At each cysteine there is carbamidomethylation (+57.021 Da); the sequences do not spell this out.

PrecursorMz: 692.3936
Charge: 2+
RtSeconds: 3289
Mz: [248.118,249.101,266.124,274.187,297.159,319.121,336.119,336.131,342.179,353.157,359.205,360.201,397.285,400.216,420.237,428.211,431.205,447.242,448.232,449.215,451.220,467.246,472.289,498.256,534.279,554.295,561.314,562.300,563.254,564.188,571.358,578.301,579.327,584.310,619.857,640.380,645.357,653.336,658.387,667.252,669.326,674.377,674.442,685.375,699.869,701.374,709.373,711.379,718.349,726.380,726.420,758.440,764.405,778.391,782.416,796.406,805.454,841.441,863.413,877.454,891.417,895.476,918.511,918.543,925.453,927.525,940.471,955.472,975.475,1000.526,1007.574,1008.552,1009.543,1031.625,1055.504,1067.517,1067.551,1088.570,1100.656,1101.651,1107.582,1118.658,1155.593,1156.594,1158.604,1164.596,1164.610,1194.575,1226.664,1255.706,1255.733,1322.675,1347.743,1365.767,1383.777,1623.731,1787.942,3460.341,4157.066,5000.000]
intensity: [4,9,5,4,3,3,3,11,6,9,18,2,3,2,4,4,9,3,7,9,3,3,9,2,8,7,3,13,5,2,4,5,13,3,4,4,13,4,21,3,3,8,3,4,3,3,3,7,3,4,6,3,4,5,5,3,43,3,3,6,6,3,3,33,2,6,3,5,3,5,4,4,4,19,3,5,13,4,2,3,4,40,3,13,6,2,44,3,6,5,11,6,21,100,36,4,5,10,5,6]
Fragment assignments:
- 248.118: b2-H2O
- 249.101: b2-NH3
- 266.124: b2
- 336.131: b3-NH3
- 342.179: y3-NH3
- 353.157: b3
- 359.205: y3
- 448.232: b4-H2O
- 449.215: b4-NH3
- 472.289: y4
- 561.314: b5-H2O
- 562.300: b5-NH3
- 571.358: y5
- 579.327: b5
- 619.857: y11-NH3^2
- 640.380: y6-H2O
- 658.387: y6
- 709.373: b6-NH3
- 796.406: b7-NH3
- 805.454: y7
- 895.476: b8-NH3
- 918.543: y8
- 1007.574: b9-H2O
- 1008.552: b9-NH3
- 1031.625: y9
- 1100.656: y10-H2O
- 1101.651: y10-H2O isotope
- 1118.658: y10
- 1255.706: y11
- 1383.777: precursor
Candidate: QHSILFSVIPSR - 0.99
Monoisotopic mass: 1382.7670 Da | Explained intensity: 42% | Cleavages seen: 9 of 11 | Stretches of unproven order: P10-R12

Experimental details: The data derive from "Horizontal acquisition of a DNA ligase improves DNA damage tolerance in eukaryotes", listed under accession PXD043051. This sample is of Adineta vaga origin. The enzyme used for digestion was trypsin. What were the spectra measured on? timsTOF Pro.